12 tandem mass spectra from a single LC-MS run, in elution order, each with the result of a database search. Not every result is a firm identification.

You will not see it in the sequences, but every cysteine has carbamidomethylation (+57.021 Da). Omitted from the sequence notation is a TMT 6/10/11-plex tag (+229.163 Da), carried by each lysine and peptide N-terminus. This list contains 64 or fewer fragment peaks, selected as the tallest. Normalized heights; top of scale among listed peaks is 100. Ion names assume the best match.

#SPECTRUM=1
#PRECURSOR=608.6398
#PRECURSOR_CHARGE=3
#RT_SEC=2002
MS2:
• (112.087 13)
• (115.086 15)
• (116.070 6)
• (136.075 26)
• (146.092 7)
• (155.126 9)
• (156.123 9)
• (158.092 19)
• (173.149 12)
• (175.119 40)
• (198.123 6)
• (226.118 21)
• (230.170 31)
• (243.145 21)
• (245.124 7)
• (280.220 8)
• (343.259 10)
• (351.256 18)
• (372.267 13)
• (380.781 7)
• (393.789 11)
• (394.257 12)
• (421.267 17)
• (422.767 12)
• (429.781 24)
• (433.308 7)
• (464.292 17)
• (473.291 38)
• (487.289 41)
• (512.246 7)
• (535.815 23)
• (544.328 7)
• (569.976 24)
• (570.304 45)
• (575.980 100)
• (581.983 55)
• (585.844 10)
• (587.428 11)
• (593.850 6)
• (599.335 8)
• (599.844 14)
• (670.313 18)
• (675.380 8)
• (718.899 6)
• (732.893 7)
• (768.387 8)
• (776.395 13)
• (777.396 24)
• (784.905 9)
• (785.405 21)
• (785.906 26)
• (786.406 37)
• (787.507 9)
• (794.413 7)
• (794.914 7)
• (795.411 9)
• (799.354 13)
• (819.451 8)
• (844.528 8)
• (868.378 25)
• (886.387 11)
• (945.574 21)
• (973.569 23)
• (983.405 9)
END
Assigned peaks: 175.119 = y1 +R, 512.246 = y4 +YSS, 587.428 = b1 +K, 372.267 = b2++ +R, 429.781 = b3++ +D, 473.291 = b4++ +S, 158.092 = y1-NH3, 245.124 = y2-NH3, 868.378 = y8-H3PO4, 983.405 = y9-H3PO4, 421.267 = b3-NH3++, 464.292 = b4-H2O++, 732.893 = b9-H3PO4++, 575.980 = p-H3PO4+++, 112.087 = Imm-R-NH3, 136.075 = Imm-Y, 230.170 = intact tag
Proposed peptides:
1. KRDSQ[Deamidated]GT[Phospho]YSSR [0.35]
2. KRDS[Phospho]QGTYSSR selected as M+1 [0.30]

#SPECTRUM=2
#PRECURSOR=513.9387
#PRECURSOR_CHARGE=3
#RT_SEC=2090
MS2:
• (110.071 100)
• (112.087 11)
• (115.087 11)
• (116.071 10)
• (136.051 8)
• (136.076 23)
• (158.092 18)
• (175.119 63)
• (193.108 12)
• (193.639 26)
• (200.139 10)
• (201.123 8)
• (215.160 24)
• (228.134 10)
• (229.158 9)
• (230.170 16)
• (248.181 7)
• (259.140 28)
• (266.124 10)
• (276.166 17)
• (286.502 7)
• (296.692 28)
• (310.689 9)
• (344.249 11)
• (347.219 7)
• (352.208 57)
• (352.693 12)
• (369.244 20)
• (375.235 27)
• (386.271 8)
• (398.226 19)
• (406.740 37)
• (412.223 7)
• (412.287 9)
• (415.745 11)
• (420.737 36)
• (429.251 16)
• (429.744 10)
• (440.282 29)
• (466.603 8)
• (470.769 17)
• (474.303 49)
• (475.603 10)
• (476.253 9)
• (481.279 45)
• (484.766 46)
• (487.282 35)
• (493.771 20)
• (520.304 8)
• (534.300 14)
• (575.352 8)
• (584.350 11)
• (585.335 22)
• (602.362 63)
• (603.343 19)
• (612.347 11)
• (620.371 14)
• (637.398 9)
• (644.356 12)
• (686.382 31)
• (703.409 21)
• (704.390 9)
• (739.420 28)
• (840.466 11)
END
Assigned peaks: 175.119 = y1 +R, 276.166 = y2 +T, 375.235 = y3 +V, 474.303 = y4 +V, 602.362 = y5 +Q, 739.420 = y6 +H, 386.271 = b1 +R, 193.639 = b1++, 229.158 = b2++ +A, 620.371 = b3 +Y, 310.689 = b3++, 158.092 = y1-NH3, 259.140 = y2-NH3, 584.350 = y5-H2O, 585.335 = y5-NH3, 440.282 = b2-NH3, 603.343 = b3-NH3, 703.409 = b4-H3PO4, 352.208 = b4-H3PO4++, 840.466 = b5-H3PO4, 420.737 = b5-H3PO4++, 484.766 = b6-H3PO4++, 534.300 = b7-H3PO4++, 481.279 = p-H3PO4+++, 200.139 = QV-CO internal, 201.123 = VT internal, 228.134 = QV internal, 266.124 = HQ internal, 110.071 = Imm-H, 112.087 = Imm-R-NH3, 136.076 = Imm-Y, 230.170 = intact tag
Proposed peptides:
1. RAYT[Phospho]HQVVTR [0.99]
Molecular formula: C61[13C]4H108N20[15N]O20P | Matched intensity: 65% | Order not fixed by the main ion series: none

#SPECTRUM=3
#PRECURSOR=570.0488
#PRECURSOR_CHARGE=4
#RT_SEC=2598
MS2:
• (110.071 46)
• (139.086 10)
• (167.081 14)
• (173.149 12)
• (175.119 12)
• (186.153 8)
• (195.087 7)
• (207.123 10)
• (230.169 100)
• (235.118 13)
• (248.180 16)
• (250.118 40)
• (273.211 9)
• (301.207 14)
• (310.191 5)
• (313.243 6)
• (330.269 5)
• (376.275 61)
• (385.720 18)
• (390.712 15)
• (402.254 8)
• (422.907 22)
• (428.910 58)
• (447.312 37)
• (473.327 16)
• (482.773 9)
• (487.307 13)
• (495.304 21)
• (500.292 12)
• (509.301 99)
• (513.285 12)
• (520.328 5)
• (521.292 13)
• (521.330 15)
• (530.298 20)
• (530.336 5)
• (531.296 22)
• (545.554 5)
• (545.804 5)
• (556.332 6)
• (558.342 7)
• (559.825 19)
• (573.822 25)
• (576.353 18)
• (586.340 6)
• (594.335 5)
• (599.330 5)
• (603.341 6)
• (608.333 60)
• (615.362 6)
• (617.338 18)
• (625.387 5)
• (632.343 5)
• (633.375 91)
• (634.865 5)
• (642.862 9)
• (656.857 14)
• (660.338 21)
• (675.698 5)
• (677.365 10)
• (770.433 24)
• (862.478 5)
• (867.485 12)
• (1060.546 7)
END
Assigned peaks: 376.275 = y1 +K, 447.312 = y2 +A, 576.353 = y3 +E, 633.375 = y4 +G, 770.433 = y5 +H, 385.720 = y5++, 867.485 = y6 +P, 482.773 = y7++ +P, 301.207 = b1 +A, 531.296 = b3 +ET, 660.338 = b4 +E, 509.301 = b5++ +K, 573.822 = b6++ +Q[Deamidated], 558.342 = y3-H2O, 615.362 = y4-H2O, 513.285 = b3-H2O, 500.292 = b5-H2O++, 608.333 = b7-H3PO4++, 656.857 = b8-H3PO4++, 273.211 = a1, 402.254 = a2, 632.343 = a4, 545.554 = p-H3PO4++++, 195.087 = HG internal, 207.123 = PH-CO internal, 235.118 = PH internal, 487.307 = EK internal, 110.071 = Imm-H, 230.169 = intact tag, 545.804 = p-H3PO4++++ isotope
Proposed peptides:
1. AETEKQ[Deamidated]S[Phospho]PPHGEAK [0.90]
Molecular formula: C87[13C]12H161N21[15N]3O34P | Matched intensity: 64% | Order not fixed by the main ion series: E2-T3

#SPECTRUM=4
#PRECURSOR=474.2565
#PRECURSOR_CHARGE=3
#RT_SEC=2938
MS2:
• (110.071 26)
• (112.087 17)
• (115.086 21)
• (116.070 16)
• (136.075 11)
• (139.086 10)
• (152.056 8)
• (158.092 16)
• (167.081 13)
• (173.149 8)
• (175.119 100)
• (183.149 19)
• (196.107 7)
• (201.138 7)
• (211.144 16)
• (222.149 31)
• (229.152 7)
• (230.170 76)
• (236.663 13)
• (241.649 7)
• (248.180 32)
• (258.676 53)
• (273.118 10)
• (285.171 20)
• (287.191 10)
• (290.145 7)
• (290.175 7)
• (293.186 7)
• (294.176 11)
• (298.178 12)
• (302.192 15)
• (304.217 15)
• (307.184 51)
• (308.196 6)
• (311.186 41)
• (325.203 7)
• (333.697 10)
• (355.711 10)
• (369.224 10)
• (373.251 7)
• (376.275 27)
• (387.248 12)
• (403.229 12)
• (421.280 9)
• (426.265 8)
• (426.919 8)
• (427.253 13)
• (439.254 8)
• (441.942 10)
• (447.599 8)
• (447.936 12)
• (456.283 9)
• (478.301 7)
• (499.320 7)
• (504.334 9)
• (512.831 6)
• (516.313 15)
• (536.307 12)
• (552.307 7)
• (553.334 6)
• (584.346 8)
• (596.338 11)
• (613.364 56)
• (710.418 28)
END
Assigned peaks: 175.119 = y1 +R, 290.145 = y2 +D, 403.229 = y3 +L, 516.313 = y4 +L, 613.364 = y5 +P, 307.184 = y5++, 710.418 = y6 +P, 355.711 = y6++, 287.191 = b1 +G, 222.149 = b2++ +R, 158.092 = y1-NH3, 273.118 = y2-NH3, 596.338 = y5-NH3, 298.178 = y5-H2O++, 426.265 = b2-NH3, 308.196 = PPL internal, 421.280 = PPLL internal, 439.254 = PLLD internal, 536.307 = PPLLD internal, 112.087 = Imm-R-NH3, 230.170 = intact tag
Proposed peptides:
1. GRTS[Phospho]PPLLDR [0.90]
2. GRT[Phospho]SPPLLDR [0.10]
Molecular formula: C55[13C]4H103N17[15N]O20P | Matched intensity: 47% | Order not fixed by the main ion series: T3-S4

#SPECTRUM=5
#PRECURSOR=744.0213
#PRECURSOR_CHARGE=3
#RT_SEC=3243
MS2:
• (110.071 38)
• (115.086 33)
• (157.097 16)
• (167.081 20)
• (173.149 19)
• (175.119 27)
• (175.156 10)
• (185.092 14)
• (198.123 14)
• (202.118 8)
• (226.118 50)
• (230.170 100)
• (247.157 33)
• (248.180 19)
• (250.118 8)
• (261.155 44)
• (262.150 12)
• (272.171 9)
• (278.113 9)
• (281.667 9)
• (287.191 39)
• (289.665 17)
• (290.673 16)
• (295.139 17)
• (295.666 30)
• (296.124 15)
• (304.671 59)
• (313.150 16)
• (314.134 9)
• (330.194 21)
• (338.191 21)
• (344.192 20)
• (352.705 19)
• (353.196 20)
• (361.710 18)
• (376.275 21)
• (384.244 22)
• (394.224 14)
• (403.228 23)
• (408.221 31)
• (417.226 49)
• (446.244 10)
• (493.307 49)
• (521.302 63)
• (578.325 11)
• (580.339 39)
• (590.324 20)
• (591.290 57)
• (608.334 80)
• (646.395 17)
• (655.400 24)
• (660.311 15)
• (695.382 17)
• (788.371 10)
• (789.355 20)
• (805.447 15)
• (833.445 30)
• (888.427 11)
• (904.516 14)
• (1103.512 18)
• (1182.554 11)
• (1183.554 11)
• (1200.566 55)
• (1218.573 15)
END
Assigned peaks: 175.119 = y1 +R, 262.150 = y2 +S, 591.290 = y5 +PMT, 287.191 = b1 +G, 384.244 = b2 +P, 521.302 = b3 +H, 261.155 = b3++, 608.334 = b4 +S, 304.671 = b4++, 353.196 = b5++ +P, 833.445 = b6 +Q, 417.226 = b6++, 660.311 = y6-H2O, 788.371 = y7-H2O, 789.355 = y7-NH3, 888.427 = y8-NH3, 1103.512 = y10-H3PO4, 1200.566 = y11-H3PO4, 590.324 = b4-H2O, 295.666 = b4-H2O++, 344.192 = b5-H2O++, 408.221 = b6-H2O++, 493.307 = a3, 580.339 = a4, 805.447 = a6, 157.097 = SP-CO internal, 167.081 = SP-H2O internal, 185.092 = SP internal, 198.123 = PQ-CO internal, 226.118 = PQ internal, 295.139 = SPQ-H2O internal, 313.150 = SPQ internal, 110.071 = Imm-H, 230.170 = intact tag
Proposed peptides:
1. GPHSPQVPS[Phospho]Q[Deamidated]VQSPMTSR [0.80]
2. GPHSPQVPSQVQS[Phospho]PMTSR selected as M+1 [0.05]

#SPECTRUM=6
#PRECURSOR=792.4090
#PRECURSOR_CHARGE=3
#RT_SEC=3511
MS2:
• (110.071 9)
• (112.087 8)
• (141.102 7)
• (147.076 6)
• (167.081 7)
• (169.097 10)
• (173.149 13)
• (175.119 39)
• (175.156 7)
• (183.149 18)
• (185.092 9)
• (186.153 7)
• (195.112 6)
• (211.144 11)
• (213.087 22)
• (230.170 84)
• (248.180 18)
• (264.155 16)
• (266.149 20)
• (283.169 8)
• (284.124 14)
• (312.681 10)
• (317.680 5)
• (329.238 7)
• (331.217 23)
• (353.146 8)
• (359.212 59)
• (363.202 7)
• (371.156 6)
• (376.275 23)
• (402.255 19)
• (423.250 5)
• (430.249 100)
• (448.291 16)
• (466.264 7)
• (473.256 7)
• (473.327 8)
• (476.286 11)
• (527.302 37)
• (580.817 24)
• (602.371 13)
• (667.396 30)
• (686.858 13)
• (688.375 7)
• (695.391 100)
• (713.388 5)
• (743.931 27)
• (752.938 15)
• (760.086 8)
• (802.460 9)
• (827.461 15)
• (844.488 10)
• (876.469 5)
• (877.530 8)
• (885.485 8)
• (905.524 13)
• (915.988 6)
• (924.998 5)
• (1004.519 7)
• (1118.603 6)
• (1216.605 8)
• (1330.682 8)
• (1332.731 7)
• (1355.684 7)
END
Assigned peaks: 175.119 = y1 +R, 331.217 = y2 +R, 283.169 = y4++ +PH, 359.212 = b1 +E, 430.249 = b2 +A, 527.302 = b3 +P, 695.391 = b5 +PA, 905.524 = b7 +PL, 317.680 = y5-H3PO4++, 844.488 = y7-H3PO4, 466.264 = y8-H3PO4++, 580.817 = y11-H3PO4++, 686.858 = y13-H3PO4++, 402.255 = a2, 667.396 = a5, 877.530 = a7, 141.102 = AP-CO internal, 167.081 = SP-H2O internal, 169.097 = AP internal, 183.149 = PL-CO internal, 185.092 = SP internal, 195.112 = PP internal, 211.144 = PL internal, 213.087 = PD internal, 266.149 = APP internal, 284.124 = PDA internal, 363.202 = PPAP internal, 371.156 = PDAS internal, 476.286 = PPAPL internal, 110.071 = Imm-H, 112.087 = Imm-R-NH3, 230.170 = intact tag
Proposed peptides:
1. EAPPAPLPDASASPLS[Phospho]PHRR [0.85]
2. EAPPAPLPDASAS[Phospho]PLSPHRR [0.10]
Molecular formula: C98[13C]4H165N29[15N]O33P | Matched intensity: 70% | Order not fixed by the main ion series: P4-A5, P6-L7, P8-S16, P17-H18

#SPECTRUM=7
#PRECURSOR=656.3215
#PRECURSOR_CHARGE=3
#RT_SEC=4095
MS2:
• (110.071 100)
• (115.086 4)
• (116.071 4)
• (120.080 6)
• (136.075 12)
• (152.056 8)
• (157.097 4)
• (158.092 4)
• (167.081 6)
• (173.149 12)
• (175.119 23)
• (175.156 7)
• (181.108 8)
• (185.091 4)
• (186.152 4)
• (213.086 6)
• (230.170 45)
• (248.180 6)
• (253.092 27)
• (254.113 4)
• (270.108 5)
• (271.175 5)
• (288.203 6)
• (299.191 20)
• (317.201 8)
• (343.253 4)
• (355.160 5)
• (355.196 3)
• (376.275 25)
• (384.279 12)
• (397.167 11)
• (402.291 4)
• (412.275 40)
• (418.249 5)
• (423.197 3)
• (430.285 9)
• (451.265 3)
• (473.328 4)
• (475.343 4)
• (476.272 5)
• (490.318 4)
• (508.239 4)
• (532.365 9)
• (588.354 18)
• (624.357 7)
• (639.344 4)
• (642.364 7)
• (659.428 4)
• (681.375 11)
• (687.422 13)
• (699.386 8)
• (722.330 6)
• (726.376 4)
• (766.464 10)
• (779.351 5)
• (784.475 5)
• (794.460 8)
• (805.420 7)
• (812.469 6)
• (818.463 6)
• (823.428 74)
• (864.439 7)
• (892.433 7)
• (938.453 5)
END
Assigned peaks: 175.119 = y1 +R, 288.203 = y2 +I, 451.265 = y3 +Y, 639.344 = y5 +ST, 726.376 = y6 +S, 823.428 = y7 +P, 938.453 = y8 +D, 397.167 = b1 +S[Phospho], 722.330 = b4 +IPN[Deamidated], 779.351 = b5 +G, 892.433 = b6 +L, 158.092 = y1-NH3, 271.175 = y2-NH3, 805.420 = y7-H2O, 412.275 = b2-H3PO4, 624.357 = b4-H3PO4, 681.375 = b5-H3PO4, 794.460 = b6-H3PO4, 864.439 = a6, 157.097 = PS-CO internal, 167.081 = PS-H2O internal, 185.091 = PS internal, 213.086 = PN[Deamidated] internal, 253.092 = HD internal, 270.108 = PN[Deamidated]G internal, 423.197 = N[Deamidated]GLH internal, 110.071 = Imm-H, 136.075 = Imm-Y, 230.170 = intact tag
Proposed peptides:
1. S[Phospho]IPN[Deamidated]GLHDPSSTYIR [0.90]
Molecular formula: C80[13C]4H133N21[15N]O30P | Matched intensity: 63% | Order not fixed by the main ion series: I2-N4, S11-T12

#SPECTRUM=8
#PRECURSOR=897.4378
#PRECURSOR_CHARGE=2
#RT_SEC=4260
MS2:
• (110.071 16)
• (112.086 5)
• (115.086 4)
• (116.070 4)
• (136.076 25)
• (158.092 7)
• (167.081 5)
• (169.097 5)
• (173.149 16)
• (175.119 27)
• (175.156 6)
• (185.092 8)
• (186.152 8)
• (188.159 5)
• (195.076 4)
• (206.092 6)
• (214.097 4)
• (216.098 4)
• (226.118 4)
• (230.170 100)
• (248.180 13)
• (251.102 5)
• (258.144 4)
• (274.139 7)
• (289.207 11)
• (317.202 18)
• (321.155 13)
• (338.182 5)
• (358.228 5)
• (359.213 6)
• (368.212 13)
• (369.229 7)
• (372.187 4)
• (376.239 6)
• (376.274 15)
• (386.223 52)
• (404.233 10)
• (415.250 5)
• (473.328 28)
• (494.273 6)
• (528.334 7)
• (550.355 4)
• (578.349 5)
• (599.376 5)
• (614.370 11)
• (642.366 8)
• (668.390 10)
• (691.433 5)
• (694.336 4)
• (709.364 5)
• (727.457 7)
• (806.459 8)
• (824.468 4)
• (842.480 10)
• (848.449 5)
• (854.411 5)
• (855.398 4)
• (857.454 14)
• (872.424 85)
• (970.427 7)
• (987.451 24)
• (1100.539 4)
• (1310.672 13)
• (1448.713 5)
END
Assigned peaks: 175.119 = y1 +R, 338.182 = y2 +Y, 494.273 = y4 +GV, 709.364 = y6 +NT, 872.424 = y7 +Y, 987.451 = y8 +N[Deamidated], 1100.539 = y9 +L, 1310.672 = y11 +PL, 317.202 = b1 +S, 694.336 = b4 +S[Phospho]PL, 158.092 = y1-NH3, 321.155 = y2-NH3, 854.411 = y7-H2O, 855.398 = y7-NH3, 970.427 = y8-NH3, 386.223 = b2-H3PO4, 824.468 = b6-H3PO4, 289.207 = a1, 848.449 = p-H3PO4++, 216.098 = NT internal, 258.144 = TGV internal, 372.187 = NTGV internal, 112.086 = Imm-R-NH3, 136.076 = Imm-Y, 230.170 = intact tag
Proposed peptides:
1. SS[Phospho]PLLN[Deamidated]YNTGVYR [0.90]
Molecular formula: C74[13C]4H122N18[15N]O27P | Matched intensity: 59% | Order not fixed by the main ion series: P3-L4, N8-T9, G10-V11

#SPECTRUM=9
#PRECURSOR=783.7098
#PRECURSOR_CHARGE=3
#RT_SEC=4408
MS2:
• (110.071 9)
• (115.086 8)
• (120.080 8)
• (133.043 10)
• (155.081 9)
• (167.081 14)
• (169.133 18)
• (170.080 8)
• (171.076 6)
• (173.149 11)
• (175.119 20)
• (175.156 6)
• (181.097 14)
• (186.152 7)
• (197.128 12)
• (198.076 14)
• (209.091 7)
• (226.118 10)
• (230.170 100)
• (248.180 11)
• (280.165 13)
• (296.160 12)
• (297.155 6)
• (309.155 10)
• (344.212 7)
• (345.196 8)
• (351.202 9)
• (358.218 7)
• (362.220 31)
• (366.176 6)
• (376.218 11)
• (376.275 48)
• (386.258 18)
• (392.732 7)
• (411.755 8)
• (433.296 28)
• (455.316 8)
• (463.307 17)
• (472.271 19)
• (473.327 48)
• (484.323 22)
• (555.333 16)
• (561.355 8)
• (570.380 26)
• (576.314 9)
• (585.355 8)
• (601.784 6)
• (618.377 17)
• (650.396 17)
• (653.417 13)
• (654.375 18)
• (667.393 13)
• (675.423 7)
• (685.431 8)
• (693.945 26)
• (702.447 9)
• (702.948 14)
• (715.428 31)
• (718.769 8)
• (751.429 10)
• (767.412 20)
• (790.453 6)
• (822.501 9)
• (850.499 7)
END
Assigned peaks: 376.275 = y1 +K, 473.327 = y2 +P, 570.380 = y3 +P, 344.212 = b2 +GG, 472.271 = b3 +Q, 585.355 = b4 +L, 455.316 = y2-H2O, 653.417 = y4-H3PO4, 654.375 = b5-H3PO4, 751.429 = b6-H3PO4, 850.499 = b7-H3PO4, 133.043 = Imm-C(cam), 230.170 = intact tag
Proposed peptides:
1. GGQLS[Phospho]PVCNGGIM[Oxidation]T[Phospho]PPK selected as M+2 [0.65]
2. GGQLS[Phospho]PVCN[Deamidated]GGIM[Oxidation]T[Phospho]PPK selected as M+1 [0.30]

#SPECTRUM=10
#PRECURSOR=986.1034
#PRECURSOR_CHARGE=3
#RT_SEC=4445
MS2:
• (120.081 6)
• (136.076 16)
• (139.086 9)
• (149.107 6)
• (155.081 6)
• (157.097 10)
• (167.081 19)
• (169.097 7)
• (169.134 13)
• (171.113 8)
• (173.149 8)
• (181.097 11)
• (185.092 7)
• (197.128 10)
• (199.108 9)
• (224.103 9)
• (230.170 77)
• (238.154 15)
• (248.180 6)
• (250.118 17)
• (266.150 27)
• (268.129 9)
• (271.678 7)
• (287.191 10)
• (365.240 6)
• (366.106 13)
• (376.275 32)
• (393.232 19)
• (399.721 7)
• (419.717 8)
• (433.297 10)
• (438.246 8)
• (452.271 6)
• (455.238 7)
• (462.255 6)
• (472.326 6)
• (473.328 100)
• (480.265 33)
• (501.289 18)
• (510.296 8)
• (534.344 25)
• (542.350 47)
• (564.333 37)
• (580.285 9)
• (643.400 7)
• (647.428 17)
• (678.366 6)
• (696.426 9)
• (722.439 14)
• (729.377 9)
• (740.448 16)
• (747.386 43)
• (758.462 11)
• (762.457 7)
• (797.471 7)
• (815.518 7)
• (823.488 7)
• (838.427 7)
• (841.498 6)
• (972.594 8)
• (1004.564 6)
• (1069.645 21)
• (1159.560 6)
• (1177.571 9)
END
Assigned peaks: 376.275 = y1 +K, 473.328 = y2 +P, 838.427 = y5 +PTS[Phospho], 419.717 = y5++, 393.232 = b1 +Y, 480.265 = b2 +S, 678.366 = b4 +PT, 542.350 = y3-H3PO4, 271.678 = y3-H3PO4++, 643.400 = y4-H3PO4, 740.448 = y5-H3PO4, 841.498 = y6-H3PO4, 1004.564 = y7-H3PO4, 462.255 = b2-H2O, 747.386 = b5-H3PO4, 365.240 = a1, 452.271 = a2, 366.106 = PTS[Phospho] internal, 136.076 = Imm-Y, 230.170 = intact tag
Proposed peptides:
1. YSPTS[Phospho]PT[Phospho]YSPTSPVYTPTS[Phospho]PK [0.95]
Molecular formula: C119[13C]8H195N24[15N]2O48P3 | Matched intensity: 49% | Order not fixed by the main ion series: P3-T4, S5-T16, P17-S19

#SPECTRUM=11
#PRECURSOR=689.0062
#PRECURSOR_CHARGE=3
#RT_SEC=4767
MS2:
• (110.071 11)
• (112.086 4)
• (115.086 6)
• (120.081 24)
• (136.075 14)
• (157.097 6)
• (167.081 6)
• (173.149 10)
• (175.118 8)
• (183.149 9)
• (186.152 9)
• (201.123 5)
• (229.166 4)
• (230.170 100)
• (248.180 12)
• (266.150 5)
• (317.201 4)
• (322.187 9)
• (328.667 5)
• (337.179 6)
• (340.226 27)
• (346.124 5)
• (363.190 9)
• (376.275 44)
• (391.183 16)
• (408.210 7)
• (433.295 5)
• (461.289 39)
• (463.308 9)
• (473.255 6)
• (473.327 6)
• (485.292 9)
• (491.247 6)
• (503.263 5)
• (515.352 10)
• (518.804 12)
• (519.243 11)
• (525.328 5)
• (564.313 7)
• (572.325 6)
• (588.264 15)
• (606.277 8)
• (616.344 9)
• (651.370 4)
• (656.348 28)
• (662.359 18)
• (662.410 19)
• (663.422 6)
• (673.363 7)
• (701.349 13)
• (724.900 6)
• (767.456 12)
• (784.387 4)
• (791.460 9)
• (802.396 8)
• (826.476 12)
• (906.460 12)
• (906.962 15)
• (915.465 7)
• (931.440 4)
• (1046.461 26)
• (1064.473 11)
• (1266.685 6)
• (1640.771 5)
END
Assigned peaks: 376.275 = y1 +K, 340.226 = y3++ +FR, 461.289 = y5++ +LE, 518.804 = y6++ +D, 1266.685 = y8 +TE, 519.243 = b2 +CQ[Deamidated], 515.352 = y2-NH3, 791.460 = y4-NH3, 724.900 = y10-H3PO4++, 588.264 = b3-H3PO4, 701.349 = b4-H3PO4, 802.396 = b5-H3PO4, 931.440 = b6-H3PO4, 1046.461 = b7-H3PO4, 491.247 = a2, 656.348 = p-H3PO4+++, 346.124 = TED internal, 112.086 = Imm-R-NH3, 120.081 = Imm-F, 230.170 = intact tag
Proposed peptides:
1. CQ[Deamidated]S[Phospho]LTEDLEFRK [0.75]

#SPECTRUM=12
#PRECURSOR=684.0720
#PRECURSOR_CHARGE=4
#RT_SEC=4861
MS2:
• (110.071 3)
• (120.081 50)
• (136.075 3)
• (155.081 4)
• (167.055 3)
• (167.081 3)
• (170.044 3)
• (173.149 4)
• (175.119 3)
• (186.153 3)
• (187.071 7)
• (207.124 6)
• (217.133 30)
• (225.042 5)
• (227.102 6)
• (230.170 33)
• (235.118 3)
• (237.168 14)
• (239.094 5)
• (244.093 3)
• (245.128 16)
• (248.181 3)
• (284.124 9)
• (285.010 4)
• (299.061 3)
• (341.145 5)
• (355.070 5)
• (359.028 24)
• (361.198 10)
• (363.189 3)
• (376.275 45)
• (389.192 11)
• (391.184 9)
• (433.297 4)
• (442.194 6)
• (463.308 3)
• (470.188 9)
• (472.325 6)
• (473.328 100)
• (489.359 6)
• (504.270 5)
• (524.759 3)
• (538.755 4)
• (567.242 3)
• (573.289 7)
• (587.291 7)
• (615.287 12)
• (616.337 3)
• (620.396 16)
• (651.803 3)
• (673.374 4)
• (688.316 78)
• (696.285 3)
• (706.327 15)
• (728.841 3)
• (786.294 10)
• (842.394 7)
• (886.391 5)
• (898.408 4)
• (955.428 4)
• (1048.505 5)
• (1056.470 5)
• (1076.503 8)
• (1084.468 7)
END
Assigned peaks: nothing assigned
Proposed peptides: unassigned

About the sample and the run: Source species: Homo sapiens. Recorded for this sample: strain: HuCCT1; material: biliary tract cancer cells; extract: IMAC phosphopeptide enrichment. Digestion was done with trypsin. The spectra were recorded on Q Exactive.